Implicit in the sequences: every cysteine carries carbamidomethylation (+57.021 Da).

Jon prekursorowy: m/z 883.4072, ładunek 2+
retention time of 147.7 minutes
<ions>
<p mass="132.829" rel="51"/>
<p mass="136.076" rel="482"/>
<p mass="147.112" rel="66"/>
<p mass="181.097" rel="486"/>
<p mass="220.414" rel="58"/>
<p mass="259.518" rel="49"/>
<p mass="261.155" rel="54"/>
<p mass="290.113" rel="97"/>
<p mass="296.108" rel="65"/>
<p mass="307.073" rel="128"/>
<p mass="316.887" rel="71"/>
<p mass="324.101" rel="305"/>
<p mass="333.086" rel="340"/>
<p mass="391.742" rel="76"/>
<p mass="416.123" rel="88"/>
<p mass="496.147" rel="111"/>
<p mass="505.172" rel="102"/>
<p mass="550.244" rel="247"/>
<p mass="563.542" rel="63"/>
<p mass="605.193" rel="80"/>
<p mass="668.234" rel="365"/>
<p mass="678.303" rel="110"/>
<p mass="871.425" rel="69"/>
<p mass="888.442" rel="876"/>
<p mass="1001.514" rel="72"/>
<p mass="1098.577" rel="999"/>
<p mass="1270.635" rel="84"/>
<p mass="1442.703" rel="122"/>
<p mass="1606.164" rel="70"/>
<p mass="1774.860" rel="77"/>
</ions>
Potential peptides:
1. YCGDTAPLPIQSSDNK 99%
Molecular formula: C74H116N20O28S
Calculated monoisotopic mass: 1764.7989 Da
Protein match: Cubilin (TRIADDRAFT_53561, B3RPJ1)
Location: 2155-2170
Stretches of unproven order: Y1-C2, G3-D4, T5-A6, P9-I10, S12-D14
Annotation: 147.112 y(1) | 261.155 y(2) | 550.244 y(5) | 678.303 y(6) | 888.442 y(8) | 1001.514 y(9) | 1098.577 y(10) | 1442.703 y(14) | 324.101 b(2) | 496.147 b(4) | 668.234 b(6) | 296.108 a(2) | 333.086 internal CGD | 136.076 Imm-Y

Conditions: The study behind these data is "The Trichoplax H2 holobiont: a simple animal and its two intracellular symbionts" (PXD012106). This one is from Trichoplax sp. H2. For digestion, trypsin was used. The peptide ions were fragmented by HCD; the mass spectrometer was Q Exactive.